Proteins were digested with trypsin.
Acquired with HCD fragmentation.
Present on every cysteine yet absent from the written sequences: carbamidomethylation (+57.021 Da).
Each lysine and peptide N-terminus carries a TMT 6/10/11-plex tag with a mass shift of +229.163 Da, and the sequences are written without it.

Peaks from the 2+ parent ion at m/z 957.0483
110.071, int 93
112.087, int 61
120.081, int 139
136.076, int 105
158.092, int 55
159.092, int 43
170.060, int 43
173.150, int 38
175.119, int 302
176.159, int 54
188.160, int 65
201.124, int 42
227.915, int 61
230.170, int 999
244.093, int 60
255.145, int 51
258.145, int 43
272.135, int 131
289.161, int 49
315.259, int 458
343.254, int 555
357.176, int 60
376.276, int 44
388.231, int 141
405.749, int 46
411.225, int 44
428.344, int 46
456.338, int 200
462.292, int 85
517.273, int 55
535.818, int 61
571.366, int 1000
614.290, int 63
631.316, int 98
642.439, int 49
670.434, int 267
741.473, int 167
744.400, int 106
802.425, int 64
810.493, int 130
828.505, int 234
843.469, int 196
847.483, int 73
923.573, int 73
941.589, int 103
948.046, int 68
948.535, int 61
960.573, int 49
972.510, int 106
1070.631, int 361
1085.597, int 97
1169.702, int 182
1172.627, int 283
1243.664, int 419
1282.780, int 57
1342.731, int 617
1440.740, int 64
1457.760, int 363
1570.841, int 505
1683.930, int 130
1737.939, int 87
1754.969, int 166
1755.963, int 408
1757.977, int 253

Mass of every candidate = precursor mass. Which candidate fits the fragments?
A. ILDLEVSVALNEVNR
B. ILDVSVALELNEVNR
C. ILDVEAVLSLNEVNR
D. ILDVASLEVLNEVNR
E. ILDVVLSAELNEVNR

Result: D, ILDVASLEVLNEVNR. b and y ions that find a matching peak: 14 for A, 16 for B, 16 for C, 24 for D and 16 for E.

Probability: 0.99
Marked peaks: b3 at 571.37; whole tag at 230.17; y12 at 1342.73; b1 at 343.25; y14 at 1570.84; a1 at 315.26; y11 at 1243.66; y13 at 1457.76; b8 at 1070.63; y1 at 175.12; y10 at 1172.63; b4 at 670.43; b6 at 828.51; b2 at 456.34; y7 at 843.47; b9 at 1169.70; b5 at 741.47; y3 at 388.23; y2-NH3 at 272.14; b6-H2O at 810.49; y6 at 744.40; y8 at 972.51; b7 at 941.59; y5 at 631.32; y9 at 1085.60; b7-H2O at 923.57; prec-H2O++ at 948.05; y13-NH3 at 1440.74; y5-NH3 at 614.29; prec-NH3++ at 948.54; R-NH3 immonium at 112.09; int(NE) at 244.09; int(LNE) at 357.18; b10 at 1282.78; y4 at 517.27; y1-NH3 at 158.09; a4 at 642.44; y2 at 289.16; a2 at 428.34; int(VAS) at 258.15; int(SL) at 201.12